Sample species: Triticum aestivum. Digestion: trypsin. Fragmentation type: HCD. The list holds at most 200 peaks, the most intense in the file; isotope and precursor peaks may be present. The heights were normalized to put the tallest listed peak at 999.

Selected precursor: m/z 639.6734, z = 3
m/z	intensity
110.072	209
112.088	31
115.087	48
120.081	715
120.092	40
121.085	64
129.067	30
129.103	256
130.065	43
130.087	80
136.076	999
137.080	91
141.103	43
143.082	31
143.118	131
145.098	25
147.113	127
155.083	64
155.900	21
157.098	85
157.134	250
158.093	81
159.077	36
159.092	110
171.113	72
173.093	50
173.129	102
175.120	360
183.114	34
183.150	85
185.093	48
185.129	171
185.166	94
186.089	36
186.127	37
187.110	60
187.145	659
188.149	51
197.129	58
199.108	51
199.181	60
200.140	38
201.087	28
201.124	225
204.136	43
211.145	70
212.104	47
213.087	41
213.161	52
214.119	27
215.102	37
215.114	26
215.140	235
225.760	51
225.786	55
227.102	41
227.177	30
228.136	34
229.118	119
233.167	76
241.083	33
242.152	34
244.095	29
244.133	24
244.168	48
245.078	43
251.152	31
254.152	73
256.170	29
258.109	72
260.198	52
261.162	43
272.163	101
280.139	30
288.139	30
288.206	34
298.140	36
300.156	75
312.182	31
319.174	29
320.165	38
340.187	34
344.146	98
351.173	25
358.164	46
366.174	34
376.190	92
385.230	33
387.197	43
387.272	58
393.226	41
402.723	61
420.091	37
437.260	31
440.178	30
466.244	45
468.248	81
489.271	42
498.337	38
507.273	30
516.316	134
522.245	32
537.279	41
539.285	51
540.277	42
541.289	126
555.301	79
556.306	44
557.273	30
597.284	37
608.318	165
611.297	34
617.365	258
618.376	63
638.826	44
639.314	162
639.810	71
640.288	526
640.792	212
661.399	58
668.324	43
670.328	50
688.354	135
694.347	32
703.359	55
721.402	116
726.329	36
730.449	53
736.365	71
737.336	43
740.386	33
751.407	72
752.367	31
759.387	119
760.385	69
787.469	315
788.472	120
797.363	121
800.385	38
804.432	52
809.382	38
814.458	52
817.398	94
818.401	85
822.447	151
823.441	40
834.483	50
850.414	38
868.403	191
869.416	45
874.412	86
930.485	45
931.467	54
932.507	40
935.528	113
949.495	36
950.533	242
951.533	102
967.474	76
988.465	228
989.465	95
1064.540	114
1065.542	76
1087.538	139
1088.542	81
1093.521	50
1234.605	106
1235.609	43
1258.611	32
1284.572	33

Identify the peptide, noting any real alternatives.
APELQEEAVYGLTEVLR
ID confidence: confident

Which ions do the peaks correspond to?
112.088 imm(R-NH3), 136.076 imm(Y), 137.080 imm(Y) M+1, 141.103 a2, 158.093 y1-NH3, 175.120 y1, 288.206 y2, 298.140 b3, 300.156 internal-EAV, 340.187 internal-PEL, 385.230 y7-H2O²⁺, 387.272 y3, 468.248 internal-PELQ, 516.316 y4, 539.285 b5, 617.365 y5, 668.324 b6, 726.329 internal-PELQEE, 730.449 y6, 787.469 y7, 788.472 y7 M+1, 797.363 b7, 868.403 b8, 950.533 y8, 951.533 y8 M+1, 967.474 b9
Looks chimeric with: LASLADLFVNDAFGTAHR [z=3] - 185.129 b2, 272.163 b3, 541.289 y5, 688.354 y6, 759.387 y7, 988.465 y9, 1087.538 y10, 1234.605 y11